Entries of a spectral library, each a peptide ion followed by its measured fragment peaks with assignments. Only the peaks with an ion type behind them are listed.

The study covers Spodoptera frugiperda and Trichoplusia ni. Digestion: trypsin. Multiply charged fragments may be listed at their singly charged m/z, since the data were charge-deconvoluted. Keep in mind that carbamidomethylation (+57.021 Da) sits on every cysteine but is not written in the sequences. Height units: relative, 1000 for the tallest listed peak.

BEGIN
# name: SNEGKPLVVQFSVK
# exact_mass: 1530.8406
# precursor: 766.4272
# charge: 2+
mz,relative abundance,assignment
120.081,175,imm(F)
129.102,1000,y(1)-H2O
130.086,155,y(1)-NH3
147.113,317,y(1)
185.056,130,b(2)-NH3
202.082,427,b(2)
246.181,73,y(2)
297.155,79,EGK-H2O internal
310.212,179,PLV internal
314.098,108,b(3)-NH3
315.165,80,EGK internal
331.124,141,b(3)
333.212,93,y(3)
371.118,111,b(4)-NH3
388.150,93,b(4)
409.283,86,PLVV internal
480.282,117,y(4)
591.315,47,y(5)-NH3
608.340,99,y(5)
684.409,84,PLVVQF internal
806.482,69,y(7)
825.446,60,b(8)
924.512,52,b(9)
1016.614,810,y(9)
END
Match confidence: 99%

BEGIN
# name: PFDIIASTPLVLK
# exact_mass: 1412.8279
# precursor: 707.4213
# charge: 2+
mz,relative abundance,assignment
120.081,240,imm(F)
129.102,72,y(1)-H2O
130.087,49,y(1)-NH3
147.113,100,y(1)
183.149,40,PL-CO internal
185.165,29,LV-CO internal
201.124,44,DI-CO internal
211.144,103,PL internal
213.160,20,LV internal
217.134,422,a(2)
229.118,37,DI internal
242.187,15,y(2)-H2O
245.129,156,b(2)
260.197,102,y(2)
263.103,36,FD internal
310.213,151,PLV internal
312.190,22,TPL internal
342.202,33,DII internal
359.265,57,y(3)
360.155,1000,b(3)
376.185,42,FDI internal
399.224,27,STPL internal
411.260,25,TPLV internal
413.240,18,DIIA internal
423.299,51,PLVL internal
445.245,243,a(4)
473.240,193,b(4)
558.330,25,a(5)
569.402,285,y(5)
586.325,26,b(5)
657.360,17,b(6)
670.449,42,y(6)
757.481,98,y(7)
828.520,224,y(8)
941.604,187,y(9)
1054.689,38,y(10)
1169.713,73,y(11)
1316.777,25,y(12)
END
Match confidence: 99%

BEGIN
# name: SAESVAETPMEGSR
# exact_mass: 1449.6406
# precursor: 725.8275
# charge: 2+
mz,relative abundance,assignment
131.082,294,a(2)
159.077,431,b(2)
159.112,54,SV-CO internal
171.113,35,VA internal
173.092,24,AE-CO internal
175.119,113,y(1)
187.108,46,SV internal
199.071,137,ES-H2O internal
201.087,108,AE internal
217.082,74,ES internal
240.134,42,SVA-H2O internal
258.145,41,SVA internal
270.108,113,b(3)-H2O
288.119,210,b(3)
319.172,164,y(3)
357.140,329,b(4)-H2O
375.151,107,b(4)
448.217,27,y(4)
456.209,88,b(5)-H2O
527.250,31,b(6)-H2O
579.253,22,y(5)
659.282,76,y(6)-NH3
676.307,490,y(6)
759.343,23,y(7)-H2O
777.356,378,y(7)
888.389,93,y(8)-H2O
906.398,377,y(8)
959.425,75,y(9)-H2O
977.435,1000,y(9)
1076.503,177,y(10)
1163.538,205,y(11)
1292.576,24,y(12)
END
Match confidence: 99%

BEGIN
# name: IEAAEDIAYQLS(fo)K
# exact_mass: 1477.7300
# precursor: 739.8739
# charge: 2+
mz,relative abundance,assignment
115.087,120,AA-CO internal
129.102,476,y(1)-H2O
130.086,201,y(1)-NH3
136.076,603,imm(Y)
143.081,114,AA internal
147.113,349,y(1)
157.134,90,IA-CO internal
173.093,74,EA-CO internal
185.129,75,IA internal
201.087,139,EA internal
201.123,173,DI-CO internal
215.139,1000,a(2)
225.123,146,b(2)-H2O
229.118,115,DI internal
242.150,84,QL internal
243.134,792,b(2)
262.140,106,y(2)
292.129,120,YQ internal
314.171,266,b(3)
316.114,75,AED internal
375.225,124,y(3)
387.152,78,AAED internal
405.215,63,YQL internal
503.284,138,y(4)
666.346,214,y(5)
737.381,322,y(6)
850.468,92,y(7)
965.496,148,y(8)
1094.542,170,y(9)
1165.578,136,y(10)
1236.617,215,y(11)
END
Match confidence: 90%

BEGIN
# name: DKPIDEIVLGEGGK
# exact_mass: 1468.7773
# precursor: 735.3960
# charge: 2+
mz,relative abundance,assignment
129.102,1000,y(1)-H2O
130.086,174,y(1)-NH3
147.113,266,y(1)
204.134,67,y(2)
226.118,446,b(2)-H2O
227.102,57,b(2)-NH3
244.129,132,b(2)
261.155,201,y(3)
326.170,175,PID internal
358.161,96,IDE internal
390.197,55,y(4)
455.214,209,PIDE internal
457.228,87,DEIV internal
560.303,277,y(6)
568.296,184,PIDEI internal
659.373,223,y(7)
772.454,101,y(8)
901.499,111,y(9)
1016.522,404,y(10)
1129.608,94,y(11)
1226.662,528,y(12)
END
Match confidence: 99%

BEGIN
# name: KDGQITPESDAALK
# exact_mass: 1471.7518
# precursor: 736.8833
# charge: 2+
mz,relative abundance,assignment
129.102,862,y(1)-H2O
130.086,310,y(1)-NH3
147.113,565,y(1)
186.087,93,GQ internal
199.108,54,TP internal
226.118,165,b(2)-H2O
227.102,166,b(2)-NH3
242.186,64,y(2)-H2O
244.129,206,b(2)
260.197,404,y(2)
301.114,149,DGQ internal
301.151,64,b(3)
314.134,78,PES internal
331.233,181,y(3)
402.271,354,y(4)
412.184,188,b(4)-NH3
414.195,57,DGQI internal
429.161,239,PESD internal
429.212,68,b(4)
500.197,117,PESDA internal
514.300,238,a(5)
525.270,70,b(5)-NH3
542.294,172,b(5)
571.238,191,PESDAA internal
571.769,52,b(11)²⁺
604.331,153,y(6)
615.347,67,a(6)
625.325,172,b(6)-H2O
643.343,366,b(6)
727.876,85,parent-H2O²⁺
728.371,85,parent-NH3²⁺
830.424,912,y(8)
869.437,82,b(8)
931.472,551,y(9)
1044.557,249,y(10)
1053.480,114,b(10)-H2O
1071.495,308,b(10)
1124.521,79,b(11)-H2O
1142.532,108,b(11)
1195.557,105,b(12)-H2O
1213.570,327,b(12)
1229.637,160,y(12)
1326.652,131,b(13)
1344.667,191,y(13)
1472.757,1000,parent
END
Match confidence: 99%